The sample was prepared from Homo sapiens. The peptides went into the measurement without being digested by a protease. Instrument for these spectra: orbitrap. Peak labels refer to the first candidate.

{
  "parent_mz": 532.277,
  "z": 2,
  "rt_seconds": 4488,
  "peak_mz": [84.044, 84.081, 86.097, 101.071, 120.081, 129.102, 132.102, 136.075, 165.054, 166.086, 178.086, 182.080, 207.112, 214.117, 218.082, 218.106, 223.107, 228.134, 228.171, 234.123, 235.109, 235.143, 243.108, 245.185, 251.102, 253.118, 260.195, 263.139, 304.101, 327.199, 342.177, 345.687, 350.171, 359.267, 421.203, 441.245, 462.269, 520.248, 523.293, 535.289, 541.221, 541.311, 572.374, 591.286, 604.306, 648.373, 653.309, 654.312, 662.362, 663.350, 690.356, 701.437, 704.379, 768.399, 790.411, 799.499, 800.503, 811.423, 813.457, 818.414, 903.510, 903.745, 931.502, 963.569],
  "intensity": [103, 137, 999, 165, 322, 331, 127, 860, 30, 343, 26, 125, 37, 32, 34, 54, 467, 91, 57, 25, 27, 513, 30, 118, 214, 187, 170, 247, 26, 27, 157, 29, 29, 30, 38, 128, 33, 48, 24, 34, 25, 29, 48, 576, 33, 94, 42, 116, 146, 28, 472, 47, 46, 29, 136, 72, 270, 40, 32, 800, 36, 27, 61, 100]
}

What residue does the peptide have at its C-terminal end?
F = phenylalanine.

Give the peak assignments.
{"immonium K-17": 84.081, "immonium L/I": 86.097, "immonium F": 120.081, "immonium Y": 136.075, "y(1)": 166.086, "a(2)": 223.107, "y(2)-18": 235.109, "b(2)": 251.102, "y(2)": 253.118, "b(3)": 350.171, "int(KGIY)": 462.269, "b(5)": 535.289, "b(6)": 648.373, "y(7)": 813.457}

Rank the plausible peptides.
1) SYVKGIYSF (confident, 98%)

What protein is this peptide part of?
Tetratricopeptide repeat protein 38 (TTC38, Q5R3I4), residues 180 to 188.

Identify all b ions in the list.
b2, b3, b5 and b6.